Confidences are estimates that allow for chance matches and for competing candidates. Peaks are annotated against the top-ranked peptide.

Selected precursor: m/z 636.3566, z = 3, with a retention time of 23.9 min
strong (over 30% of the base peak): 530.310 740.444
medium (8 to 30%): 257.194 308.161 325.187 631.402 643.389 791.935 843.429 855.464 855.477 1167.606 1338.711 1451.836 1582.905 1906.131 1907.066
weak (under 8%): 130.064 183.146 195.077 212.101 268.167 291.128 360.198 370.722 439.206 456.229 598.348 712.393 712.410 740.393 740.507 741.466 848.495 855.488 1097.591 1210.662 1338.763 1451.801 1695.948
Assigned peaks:
- y3+ +QGR, 360.198
- y5+ +GI, 530.310
- y6+ +L, 643.389
- y7+ +P, 740.444
- y7++, 370.722
- y8+ +D, 855.464
- y10+ +NQ, 1097.591
- y11+ +I, 1210.662
- y12+ +K, 1338.763
- y13+ +I, 1451.836
- y14+ +M, 1582.905
- y14++, 791.935
- y15+ +L, 1695.948
- y15++, 848.495
- y16+++ +P, 598.348
- b2+ +NP, 212.101
- b3+ +L, 325.187
- b4+ +M, 456.229
- b10+, 1167.606
- b2-NH3+, 195.077
- b3-NH3+, 308.161
- b4-NH3+, 439.206
- parent+, 1907.066
- internal PLG, 268.167
Possible identities: {"NPLMIKINQDPLGIQGR": "99%"}
Formula: C83H143N25O24S | Mass error: +1.1 ppm | Matched intensity: 73% | Bonds covered: 12 of 16 | Source protein: Alpha-N-acetylgalactosaminidase (NAGA, P17050) | Precursor neutral mass: 1906.048 Da | Residues whose order the peaks leave open: N8-Q9, G13-I14, Q15-R17

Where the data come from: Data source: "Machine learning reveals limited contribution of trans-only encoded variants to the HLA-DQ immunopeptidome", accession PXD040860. The sample was obtained from Homo sapiens. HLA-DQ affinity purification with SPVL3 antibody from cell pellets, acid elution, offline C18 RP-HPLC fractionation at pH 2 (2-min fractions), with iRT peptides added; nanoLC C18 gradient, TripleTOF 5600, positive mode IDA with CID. Conditions of this sample: run type: fraction series; strain: IHW09060; material: HLA-homozygous B lymphoblastoid cells; medium: RPMI with 15% fetal bovine serum and sodium pyruvate; extract: HLA-DQ-bound peptides (SPVL3 antibody affinity eluate); fraction: RP-HPLC fraction 23. Which protease was used? None; the peptides were measured undigested. The experiment used TripleTOF 5600 as its mass spectrometer.